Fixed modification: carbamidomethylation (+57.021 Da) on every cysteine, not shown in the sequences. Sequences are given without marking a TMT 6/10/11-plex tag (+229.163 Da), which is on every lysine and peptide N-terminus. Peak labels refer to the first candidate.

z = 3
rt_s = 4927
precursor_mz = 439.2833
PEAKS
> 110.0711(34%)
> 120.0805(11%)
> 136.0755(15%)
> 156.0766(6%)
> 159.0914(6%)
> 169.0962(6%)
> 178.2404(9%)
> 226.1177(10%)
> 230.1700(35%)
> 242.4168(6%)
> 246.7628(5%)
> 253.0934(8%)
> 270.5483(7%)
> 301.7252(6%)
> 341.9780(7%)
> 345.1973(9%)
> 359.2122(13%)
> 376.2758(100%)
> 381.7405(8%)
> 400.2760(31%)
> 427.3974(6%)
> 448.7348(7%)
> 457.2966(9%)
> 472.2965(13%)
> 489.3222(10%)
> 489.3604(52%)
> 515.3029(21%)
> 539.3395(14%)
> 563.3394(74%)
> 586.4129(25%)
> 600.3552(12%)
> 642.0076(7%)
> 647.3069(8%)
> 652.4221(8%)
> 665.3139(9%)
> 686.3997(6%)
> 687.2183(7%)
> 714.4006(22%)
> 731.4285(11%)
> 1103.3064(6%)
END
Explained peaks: y1 at 376.2758; y2 at 489.3604; y3 2+ at 301.7252; b1 at 359.2122; b2 at 472.2965; b3 at 600.3552; b4 at 714.4006; a4 at 686.3997; tag ion at 230.1700
Call: EIQNLIK (confidence 50%) / ELQNLLK (confidence 50%)
Neutral mass: 1314.828 Da

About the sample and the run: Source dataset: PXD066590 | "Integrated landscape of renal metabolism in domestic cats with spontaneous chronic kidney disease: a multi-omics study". Derived from Felis catus. Experimental condition: material: kidney medulla. The proteins were cleaved with trypsin. Spectra were acquired on Orbitrap Fusion Lumos.